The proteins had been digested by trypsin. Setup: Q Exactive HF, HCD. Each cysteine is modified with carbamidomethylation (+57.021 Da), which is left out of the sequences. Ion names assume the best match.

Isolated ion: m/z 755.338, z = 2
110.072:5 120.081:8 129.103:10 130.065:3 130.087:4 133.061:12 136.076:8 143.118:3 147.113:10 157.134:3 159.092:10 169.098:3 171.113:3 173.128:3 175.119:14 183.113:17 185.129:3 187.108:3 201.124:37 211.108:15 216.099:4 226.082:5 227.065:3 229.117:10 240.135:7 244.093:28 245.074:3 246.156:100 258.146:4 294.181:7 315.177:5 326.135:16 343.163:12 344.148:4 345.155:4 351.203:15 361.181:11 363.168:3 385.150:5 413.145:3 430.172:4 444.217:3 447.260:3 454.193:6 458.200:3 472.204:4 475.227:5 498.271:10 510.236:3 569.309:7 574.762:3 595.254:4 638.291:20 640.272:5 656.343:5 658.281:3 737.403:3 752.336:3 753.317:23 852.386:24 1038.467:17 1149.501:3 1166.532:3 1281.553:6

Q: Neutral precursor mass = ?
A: M = (m/z − 1.00728) × 2 = 1508.661 Da.

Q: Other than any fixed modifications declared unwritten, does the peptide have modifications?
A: Yes, deamidation on N10.

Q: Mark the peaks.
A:
246.156,y2
201.124,a2
244.093,int DQ
852.386,y7
753.317,y6
638.291,y5
1038.467,y8
326.135,b3-H2O
211.108,b2-H2O
175.119,y1
343.163,int VDQ
361.181,y3
159.092,imm W
229.117,b2
136.076,imm Y
1281.553,y10
454.193,b4-H2O
475.227,y4
640.272,b5-H2O
430.172,int DQW
216.099,int DQ-CO
344.148,b3
472.204,b4
658.281,b5
458.200,y4-NH3
1166.532,y9
574.762,y9-H2O^2

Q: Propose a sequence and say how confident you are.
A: EVDQWVDYNN[Deamidated]AR
Certainty: 98%

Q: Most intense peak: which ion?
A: That peak, m/z 246.156, is y2: the last 2 residues (AR), charge 1+.